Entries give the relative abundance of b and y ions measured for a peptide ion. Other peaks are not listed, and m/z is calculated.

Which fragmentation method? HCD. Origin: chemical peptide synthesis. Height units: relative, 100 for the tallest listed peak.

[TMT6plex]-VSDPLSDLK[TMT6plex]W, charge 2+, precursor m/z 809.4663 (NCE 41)
{205.097, 1} [y1]
{329.239, 24} [b1]
{416.271, 14} [b2]
{531.298, 100} [b3]
{562.355, 19} [y2]
{601.835, 1} [y8++]
{628.350, 4} [b4]
{675.439, 24} [y3]
{707.421, 3} [b9++]
{741.434, 5} [b5]
{790.466, 5} [y4]
{828.466, 3} [b6]
{877.498, 7} [y5]
{943.493, 17} [b7]
{990.582, 2} [y6]
{1056.578, 4} [b8]
{1087.635, 21} [y7]
{1202.662, 1} [y8]
{1289.694, 2} [y9]

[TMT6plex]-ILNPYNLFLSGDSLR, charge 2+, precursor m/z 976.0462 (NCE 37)
{175.119, 32} [y1]
{288.203, 5} [y2]
{343.254, 100} [b1]
{375.235, 76} [y3]
{456.338, 61} [b2]
{490.262, 3} [y4]
{547.283, 7} [y5]
{570.381, 81} [b3]
{634.315, 12} [y6]
{667.434, 5} [b4]
{747.400, 10} [y7]
{830.497, 9} [b5]
{894.468, 16} [y8]
{944.540, 24} [b6]
{1007.552, 10} [y9]
{1057.624, 13} [b7]
{1121.595, 13} [y10]
{1204.693, 8} [b8]
{1284.658, 8} [y11]
{1317.777, 3} [b9]
{1381.711, 57} [y12]
{1404.809, 1} [b10]
{1495.754, 25} [y13]
{1576.857, 4} [b12]
{1608.838, 28} [y14]

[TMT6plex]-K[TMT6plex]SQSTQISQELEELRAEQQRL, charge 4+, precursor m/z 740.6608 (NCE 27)
{132.102, 7} [y1]
{294.218, 19} [b1++]
{337.734, 4} [b2++]
{401.763, 30} [b3++]
{445.279, 26} [b4++]
{495.803, 19} [b5++]
{507.296, 100} [y8++]
{544.320, 30} [y4]
{559.832, 59} [b6++]
{571.817, 41} [y9++]
{587.428, 7} [b1]
{616.374, 67} [b7++]
{659.890, 19} [b8++]
{673.363, 7} [y5]
{692.881, 52} [y11++]
{723.919, 19} [b9++]
{739.414, 19} [b15+++]
{744.400, 11} [y6]
{757.402, 11} [y12++]
{788.441, 67} [b10++]
{806.108, 41} [b17+++]
{844.983, 15} [b11++]
{864.947, 37} [y14++]
{909.504, 30} [b12++]
{921.489, 19} [y15++]
{974.025, 41} [b13++]
{985.519, 11} [y16++]
{1036.043, 11} [y17++]
{1079.559, 7} [y18++]

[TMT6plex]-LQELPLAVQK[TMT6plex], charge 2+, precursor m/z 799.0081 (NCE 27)
{343.254, 48} [b1]
{376.276, 32} [y1]
{442.792, 3} [y6++]
{471.313, 24} [b2]
{499.334, 2} [y7++]
{504.334, 32} [y2]
{600.355, 52} [b3]
{603.403, 18} [y3]
{627.885, 1} [y9++]
{674.440, 15} [y4]
{713.440, 100} [b4]
{810.492, 3} [b5]
{884.577, 89} [y6]
{923.576, 8} [b6]
{994.613, 12} [b7]
{997.661, 16} [y7]
{1093.682, 11} [b8]
{1126.703, 9} [y8]
{1221.740, 6} [b9]
{1254.762, 13} [y9]

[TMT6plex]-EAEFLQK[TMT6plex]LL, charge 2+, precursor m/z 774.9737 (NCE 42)
{359.213, 73} [b1]
{430.250, 40} [b2]
{559.292, 100} [b3]
{602.444, 30} [y3]
{652.884, 30} [b7++]
{706.361, 77} [b4]
{709.426, 6} [b8++]
{730.502, 22} [y4]
{819.445, 44} [b5]
{843.586, 13} [y5]
{947.504, 30} [b6]
{990.655, 8} [y6]
{1190.735, 7} [y8]

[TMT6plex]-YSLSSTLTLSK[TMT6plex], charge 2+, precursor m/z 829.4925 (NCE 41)
{376.276, 100} [y1]
{393.234, 72} [b1]
{463.308, 65} [y2]
{480.266, 80} [b2]
{576.392, 29} [y3]
{593.350, 35} [b3]
{677.440, 34} [y4]
{680.382, 29} [b4]
{767.414, 26} [b5]
{790.524, 13} [y5]
{868.461, 28} [b6]
{891.571, 8} [y6]
{978.603, 5} [y7]
{981.545, 13} [b7]
{1065.635, 16} [y8]
{1082.593, 9} [b8]

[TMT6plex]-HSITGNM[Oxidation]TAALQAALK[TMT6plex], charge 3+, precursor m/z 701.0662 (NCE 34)
{334.700, 2} [b4++]
{363.211, 3} [b5++]
{367.229, 9} [b1]
{376.276, 100} [y1]
{380.250, 1} [y5++]
{420.232, 32} [b6++]
{454.261, 8} [b2]
{489.360, 65} [y2]
{493.750, 60} [b7++]
{544.274, 50} [b8++]
{560.397, 85} [y3]
{567.345, 18} [b3]
{579.792, 64} [b9++]
{615.311, 68} [b10++]
{631.434, 85} [y4]
{668.393, 17} [b4]
{671.853, 10} [b11++]
{725.414, 6} [b5]
{735.882, 7} [b12++]
{759.493, 42} [y5]
{771.401, 8} [b13++]
{839.457, 15} [b6]
{872.577, 15} [y6]
{943.614, 10} [y7]
{986.493, 2} [b7]
{1014.651, 3} [y8]
{1087.540, 1} [b8]
{1158.578, 3} [b9]
{1229.615, 7} [b10]
{1342.699, 2} [b11]

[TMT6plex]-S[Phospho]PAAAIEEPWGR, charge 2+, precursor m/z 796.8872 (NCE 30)
{175.119, 13} [y1]
{232.140, 3} [y2]
{397.169, 100} [b1]
{515.273, 48} [y4]
{565.258, 8} [b3]
{636.296, 12} [b4]
{644.315, 21} [y5]
{707.333, 8} [b5]
{773.358, 9} [y6]
{820.417, 6} [b6]
{886.442, 11} [y7]
{949.459, 9} [b7]
{957.479, 15} [y8]
{1028.516, 11} [y9]
{1078.502, 12} [b8]
{1099.553, 3} [y10]
{1196.606, 90} [y11]

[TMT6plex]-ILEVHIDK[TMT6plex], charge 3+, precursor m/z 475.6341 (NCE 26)
{302.697, 2} [y3++]
{343.254, 3} [b1]
{371.226, 43} [y4++]
{376.276, 20} [y1]
{411.258, 100} [b5++]
{420.761, 50} [y5++]
{456.338, 4} [b2]
{467.800, 15} [b6++]
{491.303, 81} [y2]
{525.313, 10} [b7++]
{541.824, 2} [y7++]
{585.381, 59} [b3]
{604.387, 83} [y3]
{684.449, 75} [b4]
{741.446, 4} [y4]
{821.508, 7} [b5]

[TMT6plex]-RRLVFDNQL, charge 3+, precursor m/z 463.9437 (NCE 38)
{132.102, 18} [y1]
{271.690, 5} [b2++]
{328.232, 2} [b3++]
{377.766, 5} [b4++]
{386.271, 2} [b1]
{451.300, 11} [b5++]
{508.814, 100} [b6++]
{565.835, 63} [b7++]
{629.865, 6} [b8++]

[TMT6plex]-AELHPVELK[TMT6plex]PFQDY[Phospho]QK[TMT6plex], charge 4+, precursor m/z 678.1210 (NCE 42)
{301.207, 13} [b1]
{340.700, 21} [b4++]
{376.276, 27} [y1]
{389.226, 4} [b5++]
{430.250, 100} [b2]
{438.761, 6} [b6++]
{492.638, 4} [b9+++]
{503.282, 10} [b7++]
{504.334, 10} [y2]
{543.334, 98} [b3]
{559.824, 2} [b8++]
{617.789, 2} [y7++]
{680.393, 41} [b4]
{738.453, 2} [b9++]
{747.364, 10} [y3]
{852.960, 2} [y9++]
{862.391, 8} [y4]
{917.481, 2} [y10++]
{967.015, 2} [y11++]
{1015.542, 2} [y12++]
{1137.518, 3} [y6]
{1234.571, 11} [y7]